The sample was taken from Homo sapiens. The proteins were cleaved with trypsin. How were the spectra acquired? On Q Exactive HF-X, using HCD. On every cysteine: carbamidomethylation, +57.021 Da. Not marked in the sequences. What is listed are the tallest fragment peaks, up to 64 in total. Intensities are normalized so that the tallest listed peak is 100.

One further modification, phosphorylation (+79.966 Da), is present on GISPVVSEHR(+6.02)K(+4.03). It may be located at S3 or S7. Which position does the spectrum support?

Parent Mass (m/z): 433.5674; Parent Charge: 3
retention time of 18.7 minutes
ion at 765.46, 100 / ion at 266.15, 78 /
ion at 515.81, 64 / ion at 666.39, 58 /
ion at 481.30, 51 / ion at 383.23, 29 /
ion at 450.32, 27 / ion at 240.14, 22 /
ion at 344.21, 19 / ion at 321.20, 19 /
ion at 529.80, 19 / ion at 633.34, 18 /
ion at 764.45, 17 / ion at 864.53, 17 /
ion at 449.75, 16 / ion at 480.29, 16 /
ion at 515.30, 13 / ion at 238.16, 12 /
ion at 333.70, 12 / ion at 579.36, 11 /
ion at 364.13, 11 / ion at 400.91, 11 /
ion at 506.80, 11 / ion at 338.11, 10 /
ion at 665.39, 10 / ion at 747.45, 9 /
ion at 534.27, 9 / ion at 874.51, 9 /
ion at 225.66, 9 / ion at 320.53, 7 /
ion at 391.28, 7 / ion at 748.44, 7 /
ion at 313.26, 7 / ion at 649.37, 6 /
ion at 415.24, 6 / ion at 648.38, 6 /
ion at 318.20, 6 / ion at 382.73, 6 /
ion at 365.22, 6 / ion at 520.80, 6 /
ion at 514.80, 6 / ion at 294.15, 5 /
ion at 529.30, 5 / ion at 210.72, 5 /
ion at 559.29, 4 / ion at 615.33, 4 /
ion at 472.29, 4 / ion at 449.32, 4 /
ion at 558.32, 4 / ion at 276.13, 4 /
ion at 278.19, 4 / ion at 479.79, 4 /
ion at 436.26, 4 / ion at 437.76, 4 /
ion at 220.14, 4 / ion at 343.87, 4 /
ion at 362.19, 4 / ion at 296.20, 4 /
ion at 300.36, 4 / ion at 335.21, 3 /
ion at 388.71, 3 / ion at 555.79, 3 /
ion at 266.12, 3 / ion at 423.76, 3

It is on S3, making the peptide GIS(+79.97)PVVSEHR(+6.02)K(+4.03). Placement on S3 fits y8++ at 481.30, y5+ at 666.39 and y6+ at 765.46; placement on S7 does not.

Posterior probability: 99%
Matched peaks: y3++ (225.66); b3-H3PO4+ (240.14); PVV internal (296.20); y2+ (313.26); y8+++ (321.20); y5++ (333.70); b3+ (338.11); S(+79.97)PV internal (364.13); y6++ (383.23); p-H3PO4+++ (400.91); y7-H2O++ (423.76); b5-H3PO4+ (436.26); y3+ (450.32); y8-H2O++ (472.29); y8++ (481.30); y9-H3PO4++ (515.81); y9-H2O++ (555.79); y4+ (579.36); y5-H2O+ (648.38); y5-NH3+ (649.37); y5+ (666.39); y6-H2O+ (747.45); y6-NH3+ (748.44); y6+ (765.46); y7+ (864.53)